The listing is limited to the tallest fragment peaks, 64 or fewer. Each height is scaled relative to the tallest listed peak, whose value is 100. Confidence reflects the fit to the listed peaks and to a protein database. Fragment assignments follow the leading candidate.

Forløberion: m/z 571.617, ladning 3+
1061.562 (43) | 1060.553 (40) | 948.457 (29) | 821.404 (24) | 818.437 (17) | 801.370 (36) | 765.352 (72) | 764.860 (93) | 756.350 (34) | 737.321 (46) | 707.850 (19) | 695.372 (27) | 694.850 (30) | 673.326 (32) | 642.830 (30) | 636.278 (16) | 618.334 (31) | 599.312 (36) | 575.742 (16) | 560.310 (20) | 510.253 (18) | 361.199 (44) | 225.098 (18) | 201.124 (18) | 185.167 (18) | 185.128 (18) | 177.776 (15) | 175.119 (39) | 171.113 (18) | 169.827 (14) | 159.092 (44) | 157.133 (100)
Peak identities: a2 at 157.13 | imm(W) at 159.09 | y1 at 175.12 | b2 at 185.13 | internal SL at 201.12 | internal SH at 225.10 | y2 at 361.20 | y9(2+) at 599.31 | y4 at 618.33 | y10(2+) at 642.83 | y12-17(2+) at 756.35 | y12(2+) at 764.86 | y13(2+) at 821.40 | y8 at 1060.55 | y8+i at 1061.56
Best candidate: ALDESHNQSLKEWR - 0.99
Mods: none
Calculated monoisotopic mass: 1711.8278 Da
Explained intensity: 58%
Backbone bonds with an ion: 8 of 13
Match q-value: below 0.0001
Source protein: Serine/threonine-protein kinase 10 (Stk10, O55098)
Organism: Mus musculus
Measured neutral mass: 1711.829 Da

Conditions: The sample material stems from Mus musculus. The peptides come from proteins digested with trypsin. These are HCD spectra acquired on Orbitrap Exploris 480.